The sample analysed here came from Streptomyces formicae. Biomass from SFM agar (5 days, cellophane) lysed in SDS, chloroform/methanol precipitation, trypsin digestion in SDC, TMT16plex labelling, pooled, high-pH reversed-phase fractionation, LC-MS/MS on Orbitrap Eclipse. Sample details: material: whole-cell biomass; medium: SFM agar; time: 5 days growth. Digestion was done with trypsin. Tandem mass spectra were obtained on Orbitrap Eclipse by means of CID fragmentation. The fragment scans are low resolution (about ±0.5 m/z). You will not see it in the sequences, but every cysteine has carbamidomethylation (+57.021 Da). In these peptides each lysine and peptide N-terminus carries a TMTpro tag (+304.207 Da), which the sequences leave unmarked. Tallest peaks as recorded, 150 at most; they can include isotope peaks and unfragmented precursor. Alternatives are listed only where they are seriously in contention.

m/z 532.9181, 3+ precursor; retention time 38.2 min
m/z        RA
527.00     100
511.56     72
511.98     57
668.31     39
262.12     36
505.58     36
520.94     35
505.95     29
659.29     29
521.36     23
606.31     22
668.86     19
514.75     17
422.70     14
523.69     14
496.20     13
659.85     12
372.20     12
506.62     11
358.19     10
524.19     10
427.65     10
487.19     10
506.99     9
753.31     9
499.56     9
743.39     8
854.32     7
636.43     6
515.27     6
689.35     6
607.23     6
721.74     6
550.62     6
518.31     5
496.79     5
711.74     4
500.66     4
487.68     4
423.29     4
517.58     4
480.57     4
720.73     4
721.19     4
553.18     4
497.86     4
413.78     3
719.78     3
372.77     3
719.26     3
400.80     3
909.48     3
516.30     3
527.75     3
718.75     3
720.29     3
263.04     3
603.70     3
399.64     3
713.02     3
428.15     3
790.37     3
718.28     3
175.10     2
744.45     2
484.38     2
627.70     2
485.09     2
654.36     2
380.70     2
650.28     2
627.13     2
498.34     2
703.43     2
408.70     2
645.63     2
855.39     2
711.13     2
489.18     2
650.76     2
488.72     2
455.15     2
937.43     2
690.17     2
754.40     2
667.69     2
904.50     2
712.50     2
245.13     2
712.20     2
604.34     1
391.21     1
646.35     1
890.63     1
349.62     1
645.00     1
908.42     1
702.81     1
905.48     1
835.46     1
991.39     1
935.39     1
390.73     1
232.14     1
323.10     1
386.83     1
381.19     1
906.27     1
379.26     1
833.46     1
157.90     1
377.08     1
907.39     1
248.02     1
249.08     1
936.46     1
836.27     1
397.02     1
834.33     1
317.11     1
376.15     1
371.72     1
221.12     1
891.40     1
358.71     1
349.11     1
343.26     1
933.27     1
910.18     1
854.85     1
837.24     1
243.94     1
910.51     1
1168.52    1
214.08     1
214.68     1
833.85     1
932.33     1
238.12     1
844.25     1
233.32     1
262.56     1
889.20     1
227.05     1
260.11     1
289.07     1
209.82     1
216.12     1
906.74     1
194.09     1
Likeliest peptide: WDHTM(ox)NTESR
Confidence in the match: 99%
Calculated mass: 1595.7323 Da
Intensity explained: 35%
Protein: Penicillin amidase (KY5_7669c, A0A291QME1)
Observed mass: 1595.732 Da
Residues the ladder does not order: W1-H3, M5-E8
Assigned peaks: {"175.10": "y1", "262.12": "y2", "753.31": "y6", "854.32": "y7", "427.65": "y7^2+", "743.39": "b3", "372.20": "b3^2+", "422.70": "b4^2+", "668.31": "b8^2+", "659.29": "b8-H2O^2+", "487.19": "b5-H2O^2+ or y8-H2O^2+", "496.20": "y8^2+ or b5^2+", "606.31": "y5 or b2", "527.00": "prec-H2O^3+", "744.45": "b3 isotope", "754.40": "y6 isotope"}